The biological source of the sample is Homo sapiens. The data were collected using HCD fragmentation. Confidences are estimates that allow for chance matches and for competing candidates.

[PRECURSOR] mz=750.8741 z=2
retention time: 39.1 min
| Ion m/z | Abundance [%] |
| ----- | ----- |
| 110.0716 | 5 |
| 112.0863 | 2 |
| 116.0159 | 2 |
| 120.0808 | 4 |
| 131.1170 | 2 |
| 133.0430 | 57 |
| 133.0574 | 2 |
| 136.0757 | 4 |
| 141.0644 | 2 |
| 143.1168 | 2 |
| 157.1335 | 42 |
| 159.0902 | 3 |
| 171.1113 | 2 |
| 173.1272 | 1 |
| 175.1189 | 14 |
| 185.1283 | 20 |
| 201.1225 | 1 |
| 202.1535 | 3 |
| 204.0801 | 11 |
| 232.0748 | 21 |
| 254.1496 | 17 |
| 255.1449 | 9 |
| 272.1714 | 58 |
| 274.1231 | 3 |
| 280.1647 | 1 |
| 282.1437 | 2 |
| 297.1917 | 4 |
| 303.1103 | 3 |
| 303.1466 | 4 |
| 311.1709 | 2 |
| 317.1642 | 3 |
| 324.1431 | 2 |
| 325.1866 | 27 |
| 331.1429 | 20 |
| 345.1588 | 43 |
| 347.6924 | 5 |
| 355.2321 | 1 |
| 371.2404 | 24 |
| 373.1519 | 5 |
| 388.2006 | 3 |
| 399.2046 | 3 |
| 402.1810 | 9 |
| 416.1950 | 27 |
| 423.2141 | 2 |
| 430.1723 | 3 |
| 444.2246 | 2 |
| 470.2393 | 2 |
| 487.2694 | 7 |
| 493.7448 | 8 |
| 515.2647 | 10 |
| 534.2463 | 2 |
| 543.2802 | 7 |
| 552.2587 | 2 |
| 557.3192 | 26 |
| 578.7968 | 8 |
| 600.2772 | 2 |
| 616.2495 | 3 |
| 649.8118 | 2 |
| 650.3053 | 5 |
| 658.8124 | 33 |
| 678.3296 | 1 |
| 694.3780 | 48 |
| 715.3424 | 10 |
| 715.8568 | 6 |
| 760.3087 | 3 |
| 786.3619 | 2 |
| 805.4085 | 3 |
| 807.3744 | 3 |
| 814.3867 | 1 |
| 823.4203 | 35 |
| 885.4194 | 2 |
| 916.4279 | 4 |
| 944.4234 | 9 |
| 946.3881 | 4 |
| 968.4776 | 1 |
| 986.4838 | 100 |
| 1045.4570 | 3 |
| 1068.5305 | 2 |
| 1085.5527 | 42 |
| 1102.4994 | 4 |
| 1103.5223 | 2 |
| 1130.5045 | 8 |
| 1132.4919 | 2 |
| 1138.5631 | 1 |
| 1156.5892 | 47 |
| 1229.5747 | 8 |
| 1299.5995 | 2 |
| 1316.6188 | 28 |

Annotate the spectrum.
m/z 175.1189: y1 +R
m/z 272.1714: y2 +P
m/z 371.2404: y3 +V
m/z 557.3192: y4 +W
m/z 694.3780: y5 +H
m/z 823.4203: y6 +E
m/z 986.4838: y7 +Y
m/z 493.7448: y7(2+)
m/z 1085.5527: y8 +V
m/z 543.2802: y8(2+)
m/z 1156.5892: y9 +A
m/z 578.7968: y9(2+)
m/z 1316.6188: y10 +C[Carbamidomethyl]
m/z 658.8124: y10(2+)
m/z 185.1283: b2 +AL
m/z 345.1588: b3 +C[Carbamidomethyl]
m/z 416.1950: b4 +A
m/z 515.2647: b5 +V
m/z 678.3296: b6 +Y
m/z 807.3744: b7 +E
m/z 944.4234: b8 +H
m/z 1130.5045: b9 +W
m/z 1229.5747: b10 +V
m/z 255.1449: y2-17
m/z 805.4085: y6-18
m/z 968.4776: y7-18
m/z 1068.5305: y8-17
m/z 1299.5995: y10-17
m/z 649.8118: y10-18(2+)
m/z 650.3053: y10-17(2+)
m/z 157.1335: a2
m/z 317.1642: a3
m/z 388.2006: a4
m/z 487.2694: a5
m/z 916.4279: a8
m/z 143.1168: int. AV-28
m/z 171.1113: int. AV
m/z 204.0801: int. C[Carbamidomethyl]A-28
m/z 232.0748: int. C[Carbamidomethyl]A
m/z 274.1231: int. LC[Carbamidomethyl]
m/z 324.1431: int. HW
m/z 331.1429: int. C[Carbamidomethyl]AV
m/z 423.2141: int. HWV
m/z 430.1723: int. YEH
m/z 444.2246: int. LC[Carbamidomethyl]AV
m/z 552.2587: int. EHWV
m/z 616.2495: int. YEHW
m/z 110.0716: imm(H)
m/z 112.0863: imm(R-17)
m/z 133.0430: imm(C(cam))
m/z 136.0757: imm(Y)
m/z 159.0902: imm(W)

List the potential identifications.
1. ALC[Carbamidomethyl]AVYEHWVPR | 99%

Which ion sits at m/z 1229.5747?
The signal at m/z 1229.5747 corresponds to b10, namely the first 10 residues (ALCAVYEHWV), charge 1+.